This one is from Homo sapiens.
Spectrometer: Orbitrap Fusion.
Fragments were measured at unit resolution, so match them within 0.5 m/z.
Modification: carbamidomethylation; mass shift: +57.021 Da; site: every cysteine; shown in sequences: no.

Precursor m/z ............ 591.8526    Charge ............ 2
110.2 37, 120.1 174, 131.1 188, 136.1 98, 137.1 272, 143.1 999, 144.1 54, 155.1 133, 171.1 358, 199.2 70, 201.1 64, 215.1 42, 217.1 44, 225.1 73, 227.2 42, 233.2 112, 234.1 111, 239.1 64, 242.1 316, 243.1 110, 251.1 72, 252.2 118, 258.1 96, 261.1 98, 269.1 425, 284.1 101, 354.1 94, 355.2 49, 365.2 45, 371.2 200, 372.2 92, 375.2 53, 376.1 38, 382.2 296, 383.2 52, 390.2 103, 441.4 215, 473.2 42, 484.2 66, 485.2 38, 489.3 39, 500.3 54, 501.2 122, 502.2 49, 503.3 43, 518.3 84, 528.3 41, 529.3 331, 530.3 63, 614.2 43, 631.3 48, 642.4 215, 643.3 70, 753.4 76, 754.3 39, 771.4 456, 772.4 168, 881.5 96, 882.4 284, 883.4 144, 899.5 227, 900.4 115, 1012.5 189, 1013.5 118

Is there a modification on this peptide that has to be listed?
Yes: a heavy SILAC label on K10.

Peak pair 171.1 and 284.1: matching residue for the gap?
Observed difference: 113.0. Matching residue: leucine or isoleucine (L/I). Residue mass: 113.1.

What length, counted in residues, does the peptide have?
Number of residues: 10.

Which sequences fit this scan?
GILQELFLNK[Label:13C(6)15N(2)]
P(correct): 99%

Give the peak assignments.
* 120.1 = Imm-F
* 137.1 = y1-H2O+
* 143.1 = a2+
* 155.1 = y1+
* 171.1 = b2+
* 251.1 = y2-H2O+
* 252.2 = y2-NH3+
* 269.1 = y2+
* 284.1 = b3+
* 365.2 = y3-NH3+
* 382.2 = y3+
* 383.2 = y3+ isotope
* 441.4 = y7-H2O++
* 529.3 = y4+
* 530.3 = y4+ isotope
* 642.4 = y5+
* 643.3 = y5+ isotope
* 753.4 = y6-H2O+
* 771.4 = y6+
* 772.4 = y6+ isotope
* 881.5 = y7-H2O+
* 882.4 = y7-NH3+
* 883.4 = y7-NH3+ isotope
* 899.5 = y7+
* 900.4 = y7+ isotope
* 1012.5 = y8+
* 1013.5 = y8+ isotope

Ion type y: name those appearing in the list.
y1, y2, y3, y4, y5, y6, y7 and y8.

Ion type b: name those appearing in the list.
b2 and b3.

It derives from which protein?
Serine/threonine-protein phosphatase 1 regulatory subunit 10 (PPP1R10, Q96QC0), residues 492 to 501.